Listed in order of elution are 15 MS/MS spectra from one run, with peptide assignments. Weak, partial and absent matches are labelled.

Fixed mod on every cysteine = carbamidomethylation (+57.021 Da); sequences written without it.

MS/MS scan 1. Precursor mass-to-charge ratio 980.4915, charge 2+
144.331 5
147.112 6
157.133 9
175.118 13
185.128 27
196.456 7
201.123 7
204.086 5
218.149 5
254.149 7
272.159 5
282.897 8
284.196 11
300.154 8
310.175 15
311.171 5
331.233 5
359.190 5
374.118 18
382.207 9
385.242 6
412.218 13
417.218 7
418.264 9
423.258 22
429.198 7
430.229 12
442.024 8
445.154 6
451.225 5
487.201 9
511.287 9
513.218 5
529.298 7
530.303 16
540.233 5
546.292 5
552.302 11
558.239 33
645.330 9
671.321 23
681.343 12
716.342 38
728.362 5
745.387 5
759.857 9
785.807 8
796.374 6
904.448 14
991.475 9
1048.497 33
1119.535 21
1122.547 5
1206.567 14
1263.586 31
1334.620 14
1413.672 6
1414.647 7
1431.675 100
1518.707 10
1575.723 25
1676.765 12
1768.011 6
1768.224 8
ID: unidentified
Observed mass: 1958.968 Da

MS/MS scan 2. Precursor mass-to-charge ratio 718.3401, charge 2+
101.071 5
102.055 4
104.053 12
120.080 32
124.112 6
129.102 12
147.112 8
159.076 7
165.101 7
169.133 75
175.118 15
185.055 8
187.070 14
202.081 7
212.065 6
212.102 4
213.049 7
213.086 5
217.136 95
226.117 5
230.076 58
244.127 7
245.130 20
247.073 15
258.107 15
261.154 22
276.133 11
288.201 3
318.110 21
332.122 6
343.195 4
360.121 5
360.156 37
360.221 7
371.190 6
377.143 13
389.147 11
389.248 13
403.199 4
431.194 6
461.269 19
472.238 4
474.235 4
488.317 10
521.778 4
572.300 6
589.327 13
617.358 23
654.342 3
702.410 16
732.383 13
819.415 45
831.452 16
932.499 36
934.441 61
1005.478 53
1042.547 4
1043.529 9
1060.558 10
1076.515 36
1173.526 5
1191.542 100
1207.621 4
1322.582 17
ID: not identified
Observed mass: 1434.666 Da

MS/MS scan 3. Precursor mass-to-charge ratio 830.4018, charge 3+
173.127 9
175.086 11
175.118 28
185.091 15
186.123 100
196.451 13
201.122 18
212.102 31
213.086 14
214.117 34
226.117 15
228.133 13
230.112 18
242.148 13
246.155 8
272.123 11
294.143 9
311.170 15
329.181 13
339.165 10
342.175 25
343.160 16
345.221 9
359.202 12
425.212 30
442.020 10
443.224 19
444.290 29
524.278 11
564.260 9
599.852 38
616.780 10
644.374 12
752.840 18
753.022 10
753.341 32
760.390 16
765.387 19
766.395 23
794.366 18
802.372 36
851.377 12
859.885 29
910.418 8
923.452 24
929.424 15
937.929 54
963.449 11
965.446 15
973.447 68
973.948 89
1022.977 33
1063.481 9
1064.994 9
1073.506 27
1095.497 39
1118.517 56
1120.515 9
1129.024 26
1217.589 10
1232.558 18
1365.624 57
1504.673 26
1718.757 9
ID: unassigned
Observed mass: 2488.184 Da

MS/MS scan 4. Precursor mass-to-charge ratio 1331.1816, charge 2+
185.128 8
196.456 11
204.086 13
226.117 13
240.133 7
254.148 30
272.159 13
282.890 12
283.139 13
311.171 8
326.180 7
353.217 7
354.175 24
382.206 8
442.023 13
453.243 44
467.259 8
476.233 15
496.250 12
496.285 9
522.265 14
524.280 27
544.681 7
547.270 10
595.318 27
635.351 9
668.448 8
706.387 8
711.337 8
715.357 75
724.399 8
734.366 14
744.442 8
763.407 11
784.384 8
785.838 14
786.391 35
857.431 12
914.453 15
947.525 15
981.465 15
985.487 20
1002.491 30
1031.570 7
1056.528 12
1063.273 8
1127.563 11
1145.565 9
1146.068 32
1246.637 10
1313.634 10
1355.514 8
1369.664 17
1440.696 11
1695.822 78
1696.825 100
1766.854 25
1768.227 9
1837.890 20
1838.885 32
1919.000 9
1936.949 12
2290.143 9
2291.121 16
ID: no confident match
Observed mass: 2660.349 Da

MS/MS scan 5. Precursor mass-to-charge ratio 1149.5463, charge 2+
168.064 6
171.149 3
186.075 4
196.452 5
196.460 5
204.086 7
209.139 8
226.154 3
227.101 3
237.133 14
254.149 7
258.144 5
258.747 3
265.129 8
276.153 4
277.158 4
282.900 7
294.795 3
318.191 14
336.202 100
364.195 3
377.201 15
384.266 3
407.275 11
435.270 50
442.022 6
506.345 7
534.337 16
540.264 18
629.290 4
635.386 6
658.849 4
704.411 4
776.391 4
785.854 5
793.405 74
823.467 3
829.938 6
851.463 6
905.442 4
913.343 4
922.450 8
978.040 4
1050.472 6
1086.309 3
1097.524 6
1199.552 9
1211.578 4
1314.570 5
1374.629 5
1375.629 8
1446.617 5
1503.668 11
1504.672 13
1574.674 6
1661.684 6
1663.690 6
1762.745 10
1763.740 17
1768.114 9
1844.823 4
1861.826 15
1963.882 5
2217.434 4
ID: unassigned
Observed mass: 2297.078 Da

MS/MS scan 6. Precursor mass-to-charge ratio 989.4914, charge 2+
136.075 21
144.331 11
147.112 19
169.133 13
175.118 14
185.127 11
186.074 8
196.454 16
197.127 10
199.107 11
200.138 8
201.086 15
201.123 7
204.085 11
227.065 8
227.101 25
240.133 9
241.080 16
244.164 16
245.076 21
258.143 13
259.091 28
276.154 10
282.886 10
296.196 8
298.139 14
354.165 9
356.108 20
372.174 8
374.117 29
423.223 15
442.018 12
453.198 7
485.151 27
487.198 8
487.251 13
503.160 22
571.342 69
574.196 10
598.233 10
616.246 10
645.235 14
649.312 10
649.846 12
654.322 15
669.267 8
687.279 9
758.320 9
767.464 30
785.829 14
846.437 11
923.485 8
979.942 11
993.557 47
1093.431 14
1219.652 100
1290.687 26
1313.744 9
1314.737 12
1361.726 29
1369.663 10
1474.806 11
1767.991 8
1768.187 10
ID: unassigned
Observed mass: 1976.968 Da

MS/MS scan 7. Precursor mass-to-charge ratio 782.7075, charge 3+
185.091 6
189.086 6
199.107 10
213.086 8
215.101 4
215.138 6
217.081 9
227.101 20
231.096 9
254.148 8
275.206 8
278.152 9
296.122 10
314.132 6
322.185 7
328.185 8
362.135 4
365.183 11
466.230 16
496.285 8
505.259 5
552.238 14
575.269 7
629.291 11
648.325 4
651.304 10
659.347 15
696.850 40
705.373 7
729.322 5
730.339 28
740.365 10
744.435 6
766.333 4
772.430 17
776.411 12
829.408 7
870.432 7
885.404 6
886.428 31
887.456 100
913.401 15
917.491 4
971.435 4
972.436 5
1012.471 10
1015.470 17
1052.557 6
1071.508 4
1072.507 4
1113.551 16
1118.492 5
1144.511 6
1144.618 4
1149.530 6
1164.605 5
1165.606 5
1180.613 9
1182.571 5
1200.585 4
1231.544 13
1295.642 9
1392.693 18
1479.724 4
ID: no reliable match
Observed mass: 2345.101 Da

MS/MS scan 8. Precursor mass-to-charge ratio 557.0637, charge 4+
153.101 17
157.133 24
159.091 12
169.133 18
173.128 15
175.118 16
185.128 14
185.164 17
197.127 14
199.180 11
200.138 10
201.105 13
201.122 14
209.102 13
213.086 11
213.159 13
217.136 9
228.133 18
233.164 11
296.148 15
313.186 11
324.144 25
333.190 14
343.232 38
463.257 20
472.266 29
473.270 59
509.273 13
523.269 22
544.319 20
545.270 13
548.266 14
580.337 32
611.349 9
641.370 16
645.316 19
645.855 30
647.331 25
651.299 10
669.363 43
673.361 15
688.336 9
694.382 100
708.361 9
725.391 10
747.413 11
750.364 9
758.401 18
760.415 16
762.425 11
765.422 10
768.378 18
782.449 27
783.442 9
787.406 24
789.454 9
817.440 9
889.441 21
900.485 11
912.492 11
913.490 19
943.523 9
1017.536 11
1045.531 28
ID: unassigned
Observed mass: 2224.226 Da
Some peaks fit a peptide that may have been co-isolated: HWPFTVINEGSRPK, 3+, precursor 556.63. Ions: b2 324.144, y5 544.319, y6 673.361, b6 768.378, y7 787.406, y8 900.485

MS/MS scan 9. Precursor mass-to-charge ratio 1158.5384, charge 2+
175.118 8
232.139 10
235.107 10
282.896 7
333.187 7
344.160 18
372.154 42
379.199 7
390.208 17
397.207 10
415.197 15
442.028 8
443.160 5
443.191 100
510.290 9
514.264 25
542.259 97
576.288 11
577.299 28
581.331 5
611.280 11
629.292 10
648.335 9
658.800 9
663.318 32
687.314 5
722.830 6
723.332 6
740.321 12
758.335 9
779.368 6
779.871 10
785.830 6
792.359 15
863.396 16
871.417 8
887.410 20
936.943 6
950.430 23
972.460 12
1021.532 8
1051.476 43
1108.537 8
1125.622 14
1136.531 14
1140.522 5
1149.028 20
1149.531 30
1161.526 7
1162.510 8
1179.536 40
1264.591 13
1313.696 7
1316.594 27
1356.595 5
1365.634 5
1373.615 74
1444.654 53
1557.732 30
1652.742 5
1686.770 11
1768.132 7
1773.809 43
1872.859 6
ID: no reliable match
Observed mass: 2315.062 Da

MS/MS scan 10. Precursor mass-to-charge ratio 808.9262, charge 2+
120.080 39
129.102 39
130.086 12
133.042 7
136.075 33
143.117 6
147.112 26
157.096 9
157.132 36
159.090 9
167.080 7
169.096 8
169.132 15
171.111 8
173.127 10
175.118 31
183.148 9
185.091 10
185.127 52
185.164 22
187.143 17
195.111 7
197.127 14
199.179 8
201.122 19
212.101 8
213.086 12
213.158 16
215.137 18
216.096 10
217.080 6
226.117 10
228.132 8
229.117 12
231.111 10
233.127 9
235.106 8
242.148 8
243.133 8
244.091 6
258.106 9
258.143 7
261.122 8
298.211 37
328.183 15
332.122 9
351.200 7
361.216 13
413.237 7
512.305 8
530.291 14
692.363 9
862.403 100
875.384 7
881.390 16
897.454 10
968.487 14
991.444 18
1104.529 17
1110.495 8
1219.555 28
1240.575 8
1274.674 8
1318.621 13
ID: none found
Observed mass: 1615.838 Da

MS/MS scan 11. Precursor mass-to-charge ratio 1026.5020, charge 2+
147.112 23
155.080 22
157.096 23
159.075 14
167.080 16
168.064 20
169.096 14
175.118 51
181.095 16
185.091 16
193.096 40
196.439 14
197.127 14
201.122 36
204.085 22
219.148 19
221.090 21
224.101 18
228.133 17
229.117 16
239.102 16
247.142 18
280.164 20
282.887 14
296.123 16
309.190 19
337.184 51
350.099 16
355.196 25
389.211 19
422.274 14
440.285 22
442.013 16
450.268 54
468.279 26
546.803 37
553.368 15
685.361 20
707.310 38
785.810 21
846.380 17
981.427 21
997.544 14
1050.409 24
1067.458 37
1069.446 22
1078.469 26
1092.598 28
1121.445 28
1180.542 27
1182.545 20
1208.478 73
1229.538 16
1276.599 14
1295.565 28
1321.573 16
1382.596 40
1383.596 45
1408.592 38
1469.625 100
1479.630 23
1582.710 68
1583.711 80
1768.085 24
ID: unknown
Observed mass: 2050.989 Da

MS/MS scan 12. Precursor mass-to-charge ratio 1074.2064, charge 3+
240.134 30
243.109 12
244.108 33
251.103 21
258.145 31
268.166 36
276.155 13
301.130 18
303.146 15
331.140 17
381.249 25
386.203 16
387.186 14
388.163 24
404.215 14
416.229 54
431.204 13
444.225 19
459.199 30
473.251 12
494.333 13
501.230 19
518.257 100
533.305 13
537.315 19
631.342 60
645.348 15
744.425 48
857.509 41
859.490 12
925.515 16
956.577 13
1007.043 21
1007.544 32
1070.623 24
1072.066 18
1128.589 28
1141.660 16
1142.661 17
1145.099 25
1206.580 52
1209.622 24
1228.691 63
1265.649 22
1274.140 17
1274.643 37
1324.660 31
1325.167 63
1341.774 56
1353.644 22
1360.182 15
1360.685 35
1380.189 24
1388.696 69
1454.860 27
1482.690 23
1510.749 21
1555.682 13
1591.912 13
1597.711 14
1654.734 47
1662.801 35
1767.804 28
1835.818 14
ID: no reliable match
Observed mass: 3219.597 Da
Some peaks fit a peptide that may have been co-isolated: PGILLGDEFPNFEADTTVGR, 2+, precursor 1074.54. Ions: b3 268.166, b4 381.249, b5 494.333, y5 533.305, y11 1206.580, y12 1353.644, y13 1482.690, y14 1597.711, y15 1654.734

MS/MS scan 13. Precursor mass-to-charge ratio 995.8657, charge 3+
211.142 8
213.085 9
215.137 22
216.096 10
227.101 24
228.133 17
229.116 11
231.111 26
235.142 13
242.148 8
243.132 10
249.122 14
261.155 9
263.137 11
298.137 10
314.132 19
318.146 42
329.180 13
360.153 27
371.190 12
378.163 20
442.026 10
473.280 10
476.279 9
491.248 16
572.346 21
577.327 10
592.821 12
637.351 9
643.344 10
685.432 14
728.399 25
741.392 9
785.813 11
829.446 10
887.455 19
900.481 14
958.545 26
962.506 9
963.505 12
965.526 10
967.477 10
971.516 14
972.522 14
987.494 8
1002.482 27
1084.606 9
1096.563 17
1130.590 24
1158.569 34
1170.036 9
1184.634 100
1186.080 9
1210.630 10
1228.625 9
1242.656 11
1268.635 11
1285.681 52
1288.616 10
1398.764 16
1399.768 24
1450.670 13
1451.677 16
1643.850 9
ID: none found
Observed mass: 2984.575 Da

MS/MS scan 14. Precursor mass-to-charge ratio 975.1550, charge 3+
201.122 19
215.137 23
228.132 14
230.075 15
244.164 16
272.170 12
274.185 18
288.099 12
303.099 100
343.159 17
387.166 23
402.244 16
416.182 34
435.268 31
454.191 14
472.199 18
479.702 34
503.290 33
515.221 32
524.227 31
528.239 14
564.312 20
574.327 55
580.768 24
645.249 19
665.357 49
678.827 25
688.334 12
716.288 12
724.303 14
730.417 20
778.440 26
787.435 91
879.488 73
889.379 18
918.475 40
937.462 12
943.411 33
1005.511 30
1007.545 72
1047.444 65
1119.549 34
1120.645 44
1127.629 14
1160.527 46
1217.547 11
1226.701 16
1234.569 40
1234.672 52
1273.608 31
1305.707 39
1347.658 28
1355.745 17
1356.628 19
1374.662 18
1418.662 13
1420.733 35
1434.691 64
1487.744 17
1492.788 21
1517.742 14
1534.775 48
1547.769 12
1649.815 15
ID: no reliable match
Observed mass: 2922.443 Da
Some peaks fit a peptide that may have been co-isolated: CSRDELGASAILTISLDNSMGGVATQVR, 3+, precursor 974.49. Ions: y2 274.185, y3 402.244, y4 503.290, y5 574.327, y7 730.417, b8 889.379, y10 1005.511, b13 1374.662, b14 1487.744

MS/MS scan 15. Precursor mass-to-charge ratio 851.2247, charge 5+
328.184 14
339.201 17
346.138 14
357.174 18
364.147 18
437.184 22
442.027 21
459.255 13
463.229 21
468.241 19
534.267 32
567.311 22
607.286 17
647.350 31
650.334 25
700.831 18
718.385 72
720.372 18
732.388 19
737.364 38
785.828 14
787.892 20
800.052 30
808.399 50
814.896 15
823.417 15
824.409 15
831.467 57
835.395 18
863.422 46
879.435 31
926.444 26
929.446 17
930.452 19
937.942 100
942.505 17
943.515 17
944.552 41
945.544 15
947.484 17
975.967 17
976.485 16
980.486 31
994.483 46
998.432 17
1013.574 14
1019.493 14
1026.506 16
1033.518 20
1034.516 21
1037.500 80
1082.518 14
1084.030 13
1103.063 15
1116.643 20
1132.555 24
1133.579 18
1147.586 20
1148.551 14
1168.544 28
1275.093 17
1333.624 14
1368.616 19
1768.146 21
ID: ATTTYGLKPHDIFEANDLFENGNMTQVQTALLALANMAK
How sure: 90%
Molecular formula: C187H295N49O60S2
Monoisotopic mass: 4251.0980 Da
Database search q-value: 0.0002
Protein: Calponin (cnn2, A0A671UK19)
Observed mass: 4251.087 Da
Marked peaks:
463.229: y4
534.267: y5
647.350: y6
718.385: y7
831.467: y8
944.552: y9
1116.643: y11
787.892: b14++
823.417: b15++
937.942: b17++
994.483: b18++
1275.093: b23++
357.174: b4-H2O
1168.544: b11-NH3
814.896: b15-NH3++

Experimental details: The sample originates from Sparus aurata. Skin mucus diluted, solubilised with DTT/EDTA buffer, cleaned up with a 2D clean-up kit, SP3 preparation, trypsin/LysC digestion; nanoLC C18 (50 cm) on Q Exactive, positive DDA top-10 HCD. Experimental condition: material: skin mucus; treatment: hypoxia. The digest was prepared with trypsin. Measured on Q Exactive.